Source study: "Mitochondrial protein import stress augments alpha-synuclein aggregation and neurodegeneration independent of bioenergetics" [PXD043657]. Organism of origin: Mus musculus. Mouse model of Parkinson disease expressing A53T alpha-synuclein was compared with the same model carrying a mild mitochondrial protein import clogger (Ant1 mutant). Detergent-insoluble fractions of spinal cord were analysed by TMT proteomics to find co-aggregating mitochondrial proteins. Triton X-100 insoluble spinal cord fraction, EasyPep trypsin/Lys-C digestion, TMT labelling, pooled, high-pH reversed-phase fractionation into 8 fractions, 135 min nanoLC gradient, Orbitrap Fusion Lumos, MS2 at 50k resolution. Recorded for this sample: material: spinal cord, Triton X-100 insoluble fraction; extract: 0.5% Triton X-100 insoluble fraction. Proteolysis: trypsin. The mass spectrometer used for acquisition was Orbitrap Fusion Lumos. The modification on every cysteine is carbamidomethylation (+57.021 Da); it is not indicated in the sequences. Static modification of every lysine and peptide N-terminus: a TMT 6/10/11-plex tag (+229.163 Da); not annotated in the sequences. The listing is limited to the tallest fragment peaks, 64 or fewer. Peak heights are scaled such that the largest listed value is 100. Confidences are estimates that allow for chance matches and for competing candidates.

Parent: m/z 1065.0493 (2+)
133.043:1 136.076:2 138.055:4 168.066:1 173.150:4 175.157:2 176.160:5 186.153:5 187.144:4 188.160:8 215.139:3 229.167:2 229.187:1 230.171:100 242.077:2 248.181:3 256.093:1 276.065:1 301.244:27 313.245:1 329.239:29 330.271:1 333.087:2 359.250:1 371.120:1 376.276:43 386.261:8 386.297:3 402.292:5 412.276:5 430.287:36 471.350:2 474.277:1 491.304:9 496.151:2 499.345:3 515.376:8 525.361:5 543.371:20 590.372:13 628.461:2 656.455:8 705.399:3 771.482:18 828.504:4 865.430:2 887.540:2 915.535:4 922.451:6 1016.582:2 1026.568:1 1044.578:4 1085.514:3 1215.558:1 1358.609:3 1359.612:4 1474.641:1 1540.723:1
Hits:
1. VTLLDGSEYGCDVDK (99%)
Elemental formula: C86[13C]8H151N19[15N]2O32S; Calculated mass: 2128.0764 Da; Precursor mass error: +3.6 ppm; Explained intensity: 86%; Bonds covered: 14 of 14; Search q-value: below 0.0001; Order not fixed by the main ion series: none
Peak labels:
133.043  imm(C(cam))
136.076  imm(Y)
187.144  int TL-CO
215.139  int TL
230.171  whole tag
276.065  int CD
301.244  a1
329.239  b1
333.087  int GCD
359.250  y1-NH3
376.276  y1
402.292  a2
412.276  b2-H2O
430.287  b2
474.277  y2-NH3
491.304  y2
496.151  int YGCD
515.376  a3
525.361  b3-H2O
543.371  b3
590.372  y3
628.461  a4
656.455  b4
705.399  y4
771.482  b5
828.504  b6
865.430  y5
887.540  a7
915.535  b7
922.451  y6
1016.582  a8
1026.568  b8-H2O
1044.578  b8
1085.514  y7
1358.609  y10
1359.612  y10 iso1